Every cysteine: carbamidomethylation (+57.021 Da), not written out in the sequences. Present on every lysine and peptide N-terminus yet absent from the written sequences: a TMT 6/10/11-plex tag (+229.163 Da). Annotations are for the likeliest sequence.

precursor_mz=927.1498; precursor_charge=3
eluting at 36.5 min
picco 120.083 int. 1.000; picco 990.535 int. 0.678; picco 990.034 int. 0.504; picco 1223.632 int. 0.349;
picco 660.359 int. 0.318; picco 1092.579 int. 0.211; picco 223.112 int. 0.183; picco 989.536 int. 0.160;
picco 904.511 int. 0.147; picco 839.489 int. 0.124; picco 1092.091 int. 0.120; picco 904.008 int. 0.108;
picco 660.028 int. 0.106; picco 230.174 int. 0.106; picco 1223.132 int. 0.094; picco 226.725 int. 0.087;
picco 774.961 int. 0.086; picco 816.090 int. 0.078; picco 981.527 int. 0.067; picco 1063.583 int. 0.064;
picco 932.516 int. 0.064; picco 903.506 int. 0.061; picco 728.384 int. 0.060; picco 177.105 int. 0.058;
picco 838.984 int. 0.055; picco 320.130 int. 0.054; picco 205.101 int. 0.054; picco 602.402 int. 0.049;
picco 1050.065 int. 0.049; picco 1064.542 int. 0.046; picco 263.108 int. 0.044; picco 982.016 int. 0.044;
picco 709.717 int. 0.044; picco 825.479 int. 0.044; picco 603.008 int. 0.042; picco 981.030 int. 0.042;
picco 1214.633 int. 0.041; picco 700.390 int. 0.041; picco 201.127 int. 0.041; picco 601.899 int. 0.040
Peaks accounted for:
223.112  y2 +FG
601.899  b4(2+)
838.984  b8(2+)
903.506  b9(2+) +E
989.536  b11(2+) +GD
205.101  y2-H2O
320.130  GDF internal
120.083  immonium F
230.174  cleaved tag
602.402  b4(2+) iso1
904.008  b9(2+) iso1
904.511  b9(2+) iso2
Sequences that fit:
1. KKEESEEEEGDFGFDLFG - 90%
Chemical formula: C116[13C]12H190N23[15N]3O42 | Precursor error: +15.5 ppm | Explained intensity: 36% | Residues the ladder does not order: K1-E4, S5-E8, G10-D11, F12-L16, F17-G18

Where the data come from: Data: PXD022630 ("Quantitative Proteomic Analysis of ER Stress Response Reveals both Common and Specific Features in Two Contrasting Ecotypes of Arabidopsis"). Sample species: Arabidopsis thaliana. Whole 9-day-old seedlings treated 12 h with 5 µg/mL tunicamycin or untreated; urea lysis, TCA precipitation, trypsin digestion, TMT labelling, high-pH reverse-phase fractionation, nanoLC-MS/MS on Q Exactive Plus. Sample conditions: material: whole seedlings. The peptides come from proteins digested with trypsin. Spectra were acquired by HCD fragmentation.